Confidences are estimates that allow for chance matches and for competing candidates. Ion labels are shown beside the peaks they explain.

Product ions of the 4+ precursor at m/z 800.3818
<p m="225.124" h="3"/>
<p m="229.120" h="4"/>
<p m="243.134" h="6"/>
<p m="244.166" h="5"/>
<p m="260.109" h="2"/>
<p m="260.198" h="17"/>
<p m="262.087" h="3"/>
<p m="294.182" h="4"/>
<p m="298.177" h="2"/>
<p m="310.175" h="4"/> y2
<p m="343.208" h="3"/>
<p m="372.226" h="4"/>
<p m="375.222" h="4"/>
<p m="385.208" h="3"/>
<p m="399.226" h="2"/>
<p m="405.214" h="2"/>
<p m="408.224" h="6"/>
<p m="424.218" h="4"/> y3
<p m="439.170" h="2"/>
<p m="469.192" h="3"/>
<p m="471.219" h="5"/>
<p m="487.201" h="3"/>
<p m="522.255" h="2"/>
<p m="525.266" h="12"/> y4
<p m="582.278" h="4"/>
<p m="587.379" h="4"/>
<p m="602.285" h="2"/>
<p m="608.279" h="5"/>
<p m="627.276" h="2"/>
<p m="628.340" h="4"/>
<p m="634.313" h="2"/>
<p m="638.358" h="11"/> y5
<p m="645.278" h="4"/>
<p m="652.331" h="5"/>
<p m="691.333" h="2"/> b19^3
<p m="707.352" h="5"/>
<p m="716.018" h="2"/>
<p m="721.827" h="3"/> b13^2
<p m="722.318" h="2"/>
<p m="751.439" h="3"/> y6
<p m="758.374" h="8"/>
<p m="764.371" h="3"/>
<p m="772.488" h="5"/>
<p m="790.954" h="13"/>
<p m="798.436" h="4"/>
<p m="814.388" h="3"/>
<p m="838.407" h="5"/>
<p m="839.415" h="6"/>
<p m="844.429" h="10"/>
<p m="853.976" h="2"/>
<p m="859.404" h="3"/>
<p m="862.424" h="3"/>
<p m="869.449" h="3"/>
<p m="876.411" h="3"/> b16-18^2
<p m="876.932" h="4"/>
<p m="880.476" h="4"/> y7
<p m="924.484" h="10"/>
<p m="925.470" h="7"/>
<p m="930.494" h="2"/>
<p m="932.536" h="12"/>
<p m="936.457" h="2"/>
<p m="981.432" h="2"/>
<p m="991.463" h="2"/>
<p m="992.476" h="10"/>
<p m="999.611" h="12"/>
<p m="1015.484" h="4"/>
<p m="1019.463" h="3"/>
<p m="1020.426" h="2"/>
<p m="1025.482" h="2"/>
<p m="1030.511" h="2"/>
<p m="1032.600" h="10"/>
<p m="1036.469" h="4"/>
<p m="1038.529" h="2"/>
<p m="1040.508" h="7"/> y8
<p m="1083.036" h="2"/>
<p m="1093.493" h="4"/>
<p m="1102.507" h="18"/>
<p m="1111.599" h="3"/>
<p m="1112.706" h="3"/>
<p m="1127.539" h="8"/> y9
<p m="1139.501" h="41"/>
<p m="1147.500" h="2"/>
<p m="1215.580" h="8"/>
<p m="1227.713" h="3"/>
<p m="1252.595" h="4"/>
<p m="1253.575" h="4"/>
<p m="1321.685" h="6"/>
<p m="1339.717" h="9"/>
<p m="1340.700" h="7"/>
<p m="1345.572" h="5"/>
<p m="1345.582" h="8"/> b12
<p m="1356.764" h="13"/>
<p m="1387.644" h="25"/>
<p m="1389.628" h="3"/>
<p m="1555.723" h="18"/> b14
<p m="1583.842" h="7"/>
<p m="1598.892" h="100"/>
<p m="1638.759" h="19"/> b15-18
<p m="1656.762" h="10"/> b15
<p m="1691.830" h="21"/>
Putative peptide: SFSHSVTFHGEEPLTLTNSSC[+57.0215]EILTNYK
Probability correct: 90%
Alternative assignments: none found
Modifications: carbamidomethylation on C21
Calculated monoisotopic mass: 3197.4975 Da
Intensity explained: 17%
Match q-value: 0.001
Protein: Spectrin beta chain (sptb, A0A8M2B5B6)
Taxon: Danio rerio
Neutral mass: 3197.498 Da

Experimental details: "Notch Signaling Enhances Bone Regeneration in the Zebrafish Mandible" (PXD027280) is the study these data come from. Taxon: Danio rerio. The study asks how Notch signaling affects bone regeneration after mandibular injury in zebrafish, using pharmacological Notch inhibition and conditional transgenic Notch stimulation. Proteomics of the regenerating mandible tissue was used to examine how Notch shapes the metabolic landscape of the callus. Recorded for this sample: material: regenerating mandible tissue. For digestion, trypsin was used. Data acquired on Q Exactive HF. Fragments with a clear isotope pattern were recalculated as singly charged ions.